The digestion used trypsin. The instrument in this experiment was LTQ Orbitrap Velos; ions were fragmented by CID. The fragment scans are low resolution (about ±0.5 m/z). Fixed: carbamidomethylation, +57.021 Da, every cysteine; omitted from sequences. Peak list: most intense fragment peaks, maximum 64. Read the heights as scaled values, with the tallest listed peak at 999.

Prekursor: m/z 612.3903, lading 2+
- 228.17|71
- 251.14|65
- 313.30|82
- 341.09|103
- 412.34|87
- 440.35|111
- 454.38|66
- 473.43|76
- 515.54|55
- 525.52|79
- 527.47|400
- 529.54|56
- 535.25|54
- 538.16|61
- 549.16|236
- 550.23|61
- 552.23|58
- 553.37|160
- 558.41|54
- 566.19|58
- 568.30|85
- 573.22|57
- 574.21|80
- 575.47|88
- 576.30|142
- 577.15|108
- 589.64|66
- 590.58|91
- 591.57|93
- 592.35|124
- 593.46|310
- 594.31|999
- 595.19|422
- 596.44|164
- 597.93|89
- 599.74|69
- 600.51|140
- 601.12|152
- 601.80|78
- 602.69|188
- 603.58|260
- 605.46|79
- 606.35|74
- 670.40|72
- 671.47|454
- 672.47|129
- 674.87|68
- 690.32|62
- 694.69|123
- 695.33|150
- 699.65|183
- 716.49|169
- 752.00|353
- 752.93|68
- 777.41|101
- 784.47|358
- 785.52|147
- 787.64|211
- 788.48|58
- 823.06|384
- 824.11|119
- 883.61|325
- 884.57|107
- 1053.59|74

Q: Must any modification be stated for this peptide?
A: None to report.

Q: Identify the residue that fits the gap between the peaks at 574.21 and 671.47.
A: Difference 97.26, in line with proline (P) (residue mass 97.05).

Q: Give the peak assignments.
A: 574.21 (y5) | 671.47 (y6) | 784.47 (y7) | 883.61 (y8) | 1053.59 (y10) | 527.47 (y10 2+) | 228.17 (b3) | 341.09 (b4) | 440.35 (b5) | 553.37 (b6) | 535.25 (b6-H2O) | 313.30 (a4) | 412.34 (a5) | 603.58 (parent-H2O 2+) | 672.47 (y6 isotope) | 785.52 (y7 isotope) | 884.57 (y8 isotope)

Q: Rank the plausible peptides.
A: AVGLVLPELKGK
Confidence in the match: confident